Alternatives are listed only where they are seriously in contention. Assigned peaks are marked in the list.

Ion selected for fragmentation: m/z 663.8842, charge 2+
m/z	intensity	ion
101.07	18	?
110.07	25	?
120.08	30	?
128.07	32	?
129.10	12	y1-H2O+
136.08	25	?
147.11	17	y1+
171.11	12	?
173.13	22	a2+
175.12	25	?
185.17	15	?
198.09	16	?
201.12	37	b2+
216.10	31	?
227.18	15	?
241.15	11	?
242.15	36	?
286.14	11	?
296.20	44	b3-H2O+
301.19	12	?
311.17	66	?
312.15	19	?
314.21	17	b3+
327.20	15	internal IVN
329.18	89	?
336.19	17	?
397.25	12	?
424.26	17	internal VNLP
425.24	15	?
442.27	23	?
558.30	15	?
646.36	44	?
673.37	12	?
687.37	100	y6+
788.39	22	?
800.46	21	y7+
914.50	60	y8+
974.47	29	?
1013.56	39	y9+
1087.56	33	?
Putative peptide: LSIVNLPSNLEK
Confidence in the match: 0.99
Modified residues: none
Elemental formula: C59H103N15O19
Monoisotopic mass: 1325.7555 Da
Explained intensity: 36%
Bond coverage: 6 of 11
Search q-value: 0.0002
Neutral mass: 1325.754 Da

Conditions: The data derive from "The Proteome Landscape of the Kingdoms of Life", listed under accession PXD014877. Recorded for this sample: organism: Gallus gallus; fraction: high-pH fraction 7. Proteins were subjected to digestion with trypsin. The instrument was Q Exactive, and the fragmentation method was HCD.